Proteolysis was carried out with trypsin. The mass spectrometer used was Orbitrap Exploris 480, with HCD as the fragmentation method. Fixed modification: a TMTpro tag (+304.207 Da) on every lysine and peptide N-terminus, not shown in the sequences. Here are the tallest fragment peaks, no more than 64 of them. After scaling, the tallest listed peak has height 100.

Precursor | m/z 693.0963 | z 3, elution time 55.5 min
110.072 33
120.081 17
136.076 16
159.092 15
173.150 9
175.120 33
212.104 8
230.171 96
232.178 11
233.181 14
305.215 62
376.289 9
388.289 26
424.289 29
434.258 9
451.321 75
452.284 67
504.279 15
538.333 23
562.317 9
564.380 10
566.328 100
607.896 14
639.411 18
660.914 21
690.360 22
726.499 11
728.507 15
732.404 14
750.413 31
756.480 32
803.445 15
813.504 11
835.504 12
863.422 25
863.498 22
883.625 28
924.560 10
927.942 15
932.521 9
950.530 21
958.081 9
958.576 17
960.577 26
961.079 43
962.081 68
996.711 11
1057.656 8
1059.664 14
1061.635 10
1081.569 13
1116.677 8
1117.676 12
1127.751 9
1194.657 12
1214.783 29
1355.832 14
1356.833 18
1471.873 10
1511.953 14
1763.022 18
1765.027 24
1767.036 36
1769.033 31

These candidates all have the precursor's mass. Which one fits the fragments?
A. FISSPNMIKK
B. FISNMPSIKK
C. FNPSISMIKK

The answer is C. The matched b and y ions number 10 for A, 7 for B and 17 for C.

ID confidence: almost certain, 99%
Interpreted peaks:
| m/z | ion |
|---|---|
| 451.321 | y1 |
| 883.625 | y2 |
| 996.711 | y3 |
| 1127.751 | y4 |
| 564.380 | y4++ |
| 1214.783 | y5 |
| 607.896 | y5++ |
| 1511.953 | y8 |
| 756.480 | y8++ |
| 813.504 | y9++ |
| 452.284 | b1 |
| 566.328 | b2 |
| 750.413 | b4 |
| 863.498 | b5 |
| 950.530 | b6 |
| 1081.569 | b7 |
| 1194.657 | b8 |
| 732.404 | b4-H2O |
| 932.521 | b6-H2O |
| 424.289 | a1 |
| 538.333 | a2 |
| 835.504 | a5 |
| 120.081 | imm F |
| 305.215 | cleaved tag |